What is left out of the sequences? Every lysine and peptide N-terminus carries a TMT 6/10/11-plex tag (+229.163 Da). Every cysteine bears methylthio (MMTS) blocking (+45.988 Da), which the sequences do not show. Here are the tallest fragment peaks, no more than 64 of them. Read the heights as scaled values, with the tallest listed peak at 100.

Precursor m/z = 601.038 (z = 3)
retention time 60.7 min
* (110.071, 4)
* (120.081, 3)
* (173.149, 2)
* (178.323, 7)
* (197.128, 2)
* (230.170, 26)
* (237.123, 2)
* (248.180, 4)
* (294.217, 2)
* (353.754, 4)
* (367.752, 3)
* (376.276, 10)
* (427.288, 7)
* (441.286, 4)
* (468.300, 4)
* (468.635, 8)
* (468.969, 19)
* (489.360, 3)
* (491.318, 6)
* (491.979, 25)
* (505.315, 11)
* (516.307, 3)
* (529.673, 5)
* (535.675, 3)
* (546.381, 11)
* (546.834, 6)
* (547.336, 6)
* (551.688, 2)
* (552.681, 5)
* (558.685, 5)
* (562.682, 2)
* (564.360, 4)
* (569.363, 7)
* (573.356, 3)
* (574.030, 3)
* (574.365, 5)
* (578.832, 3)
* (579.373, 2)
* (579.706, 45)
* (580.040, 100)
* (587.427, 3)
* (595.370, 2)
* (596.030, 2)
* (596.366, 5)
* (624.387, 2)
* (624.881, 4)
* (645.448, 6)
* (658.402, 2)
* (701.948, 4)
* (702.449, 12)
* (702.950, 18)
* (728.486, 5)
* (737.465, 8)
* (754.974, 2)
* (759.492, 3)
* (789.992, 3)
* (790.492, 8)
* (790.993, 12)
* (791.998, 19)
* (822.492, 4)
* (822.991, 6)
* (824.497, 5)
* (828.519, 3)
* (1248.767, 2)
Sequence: KFFQM(ox)VGLK (90%)
Mods: oxidation on M5 | Monoisotopic mass: 1800.0940 Da | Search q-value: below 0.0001 | Measured neutral mass: 1800.092 Da | Order taken from the database: none
What each peak is: y1 (376.28), y2 (489.36), y3 (546.38), y4 (645.45), b1 (587.43), b1^2+ (294.22), b2^2+ (367.75), b3^2+ (441.29), b4^2+ (505.32), b5^2+ (578.83), y5-CH4SO (728.49), precursor-CH4SO^3+ (579.71), imm(F) (120.08), whole tag (230.17)

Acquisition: Sampled organism(s): Mus musculus. Conditions of this sample: strain: C57BL/6J; material: quadriceps muscle; extract: TiO2 phosphopeptide enrichment (acetyl-lysine flow-through); sex: female; mixed groups: young, aged, aged + Corylin, pooled reference. Protease for the digest: trypsin. Acquisition instrument: Orbitrap Fusion Lumos.